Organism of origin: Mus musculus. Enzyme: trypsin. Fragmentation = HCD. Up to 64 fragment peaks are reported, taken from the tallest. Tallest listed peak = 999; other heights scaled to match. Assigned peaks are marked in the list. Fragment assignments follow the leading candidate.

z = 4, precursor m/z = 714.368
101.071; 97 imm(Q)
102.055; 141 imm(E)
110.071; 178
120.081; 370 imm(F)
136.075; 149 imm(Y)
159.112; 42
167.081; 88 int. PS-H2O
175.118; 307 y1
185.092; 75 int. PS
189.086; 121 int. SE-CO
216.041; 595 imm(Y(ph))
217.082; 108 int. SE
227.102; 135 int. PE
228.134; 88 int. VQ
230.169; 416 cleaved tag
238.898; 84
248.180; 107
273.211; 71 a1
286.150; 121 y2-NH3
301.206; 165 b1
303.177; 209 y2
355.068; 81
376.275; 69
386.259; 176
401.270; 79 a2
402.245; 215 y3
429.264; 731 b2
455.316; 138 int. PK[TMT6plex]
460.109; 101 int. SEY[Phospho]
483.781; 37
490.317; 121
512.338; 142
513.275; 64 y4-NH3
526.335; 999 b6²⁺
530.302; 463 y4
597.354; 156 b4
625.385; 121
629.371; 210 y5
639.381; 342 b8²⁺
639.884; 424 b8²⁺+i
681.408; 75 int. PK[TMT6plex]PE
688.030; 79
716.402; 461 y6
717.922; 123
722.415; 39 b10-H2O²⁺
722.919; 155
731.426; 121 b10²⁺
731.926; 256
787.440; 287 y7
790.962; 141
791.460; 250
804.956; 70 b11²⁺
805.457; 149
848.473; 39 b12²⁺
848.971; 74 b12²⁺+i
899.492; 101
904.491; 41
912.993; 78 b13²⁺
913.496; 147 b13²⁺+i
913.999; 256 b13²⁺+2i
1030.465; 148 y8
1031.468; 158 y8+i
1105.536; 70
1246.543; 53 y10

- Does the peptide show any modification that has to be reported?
  Yes, the following: a TMT 6/10/11-plex tag on the N-terminus, a TMT 6/10/11-plex tag on K6 and phosphorylation on Y14.

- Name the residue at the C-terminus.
  Arginine, written R.

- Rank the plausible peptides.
  [TMT6plex]-AQPAPK[TMT6plex]PEPSFSEY[Phospho]ASVQVQR - confident, 99%

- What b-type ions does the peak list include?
  b1, b2, b4, b6, b8, b10, b11, b12 and b13.

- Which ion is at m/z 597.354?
  The peak at m/z 597.354 belongs to b4, i.e. the first 4 residues (AQPA), charge 1+.

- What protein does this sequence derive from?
  Tyrosine-protein phosphatase non-receptor type substrate 1 (Sirpa, P97797), residues 492 to 512; the same sequence is also encoded elsewhere (other genes: 1).

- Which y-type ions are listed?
  y1, y2, y3, y4, y5, y6, y7, y8 and y10.